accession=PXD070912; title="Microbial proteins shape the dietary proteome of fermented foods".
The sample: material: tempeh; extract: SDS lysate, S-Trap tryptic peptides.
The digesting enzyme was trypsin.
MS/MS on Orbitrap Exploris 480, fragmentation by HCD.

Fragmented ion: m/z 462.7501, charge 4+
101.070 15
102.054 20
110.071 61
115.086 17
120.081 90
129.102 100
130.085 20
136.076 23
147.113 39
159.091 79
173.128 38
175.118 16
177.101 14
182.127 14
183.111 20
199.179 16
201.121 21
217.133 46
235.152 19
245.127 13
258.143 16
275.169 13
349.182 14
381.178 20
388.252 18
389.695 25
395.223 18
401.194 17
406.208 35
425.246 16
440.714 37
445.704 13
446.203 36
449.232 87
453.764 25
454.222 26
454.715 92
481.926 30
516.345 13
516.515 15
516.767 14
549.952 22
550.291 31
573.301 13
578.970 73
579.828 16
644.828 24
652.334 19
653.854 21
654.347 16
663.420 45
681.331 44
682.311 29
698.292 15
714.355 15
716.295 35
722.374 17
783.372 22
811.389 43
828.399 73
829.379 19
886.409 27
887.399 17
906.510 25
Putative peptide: LSGFHGTELGWFKIQK
Conf.: 99%
PTMs: none; Calculated mass: 1846.9730 Da; Precursor error: -0.9 ppm; Explained intensity: 46%; Measured neutral mass: 1846.971 Da; Stretches of unproven order: G6-E8
Fragment matches: immonium Q = 101.070; immonium E = 102.054; immonium H = 110.071; immonium F = 120.081; y1-H2O = 129.102; y1-NH3 = 130.085; y1 = 147.113; immonium W = 159.091; a2 = 173.128; b2-H2O = 183.111; b2 = 201.121; b3 = 258.143; y2 = 275.169; y3 = 388.252; y6^2 = 425.246; y7^2 = 453.764; y12^3 = 481.926; y4 = 516.345; y14^3 = 549.952; y14^3 M+1 = 550.291; y15^3 = 578.970; y11^2 = 653.854; y5 = 663.420; y12^2 = 722.374; b8 = 829.379; y7 = 906.510